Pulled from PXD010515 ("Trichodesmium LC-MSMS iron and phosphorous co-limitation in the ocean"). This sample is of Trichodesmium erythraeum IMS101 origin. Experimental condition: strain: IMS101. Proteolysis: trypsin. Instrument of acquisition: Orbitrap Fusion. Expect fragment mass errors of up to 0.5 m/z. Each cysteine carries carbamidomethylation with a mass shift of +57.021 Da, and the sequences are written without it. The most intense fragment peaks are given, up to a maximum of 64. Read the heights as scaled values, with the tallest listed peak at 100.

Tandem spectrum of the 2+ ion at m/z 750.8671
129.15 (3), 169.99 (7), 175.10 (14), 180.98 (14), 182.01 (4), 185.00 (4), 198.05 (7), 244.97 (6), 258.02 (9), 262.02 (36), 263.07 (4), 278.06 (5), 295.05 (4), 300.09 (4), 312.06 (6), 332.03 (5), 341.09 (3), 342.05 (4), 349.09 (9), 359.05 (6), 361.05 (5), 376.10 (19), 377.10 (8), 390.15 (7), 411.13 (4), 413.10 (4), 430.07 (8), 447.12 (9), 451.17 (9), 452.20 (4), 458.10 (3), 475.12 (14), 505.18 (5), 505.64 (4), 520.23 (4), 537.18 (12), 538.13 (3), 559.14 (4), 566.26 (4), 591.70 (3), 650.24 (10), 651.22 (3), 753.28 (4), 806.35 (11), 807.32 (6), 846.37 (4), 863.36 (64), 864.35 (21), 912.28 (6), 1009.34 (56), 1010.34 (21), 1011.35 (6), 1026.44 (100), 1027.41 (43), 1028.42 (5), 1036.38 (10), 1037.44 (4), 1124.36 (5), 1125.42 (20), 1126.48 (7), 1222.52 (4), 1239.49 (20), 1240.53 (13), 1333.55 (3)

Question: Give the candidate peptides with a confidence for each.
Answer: NM[Oxidation]NVYGGVIFSQR (prob. 0.99)

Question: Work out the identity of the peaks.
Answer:
* 175.10 = y1
* 390.15 = y3
* 537.18 = y4
* 650.24 = y5
* 806.35 = y7
* 863.36 = y8
* 1026.44 = y9
* 1125.42 = y10
* 1239.49 = y11
* 262.02 = b2
* 376.10 = b3
* 475.12 = b4
* 520.23 = y4-NH3
* 846.37 = y8-NH3
* 1009.34 = y9-NH3
* 1222.52 = y11-NH3
* 244.97 = b2-NH3
* 359.05 = b3-NH3
* 458.10 = b4-NH3
* 447.12 = a4
* 538.13 = y4 M+1
* 651.22 = y5 M+1
* 807.32 = y7 M+1
* 864.35 = y8 M+1
* 1010.34 = y9-NH3 M+1
* 1027.41 = y9 M+1
* 1126.48 = y10 M+1
* 1240.53 = y11 M+1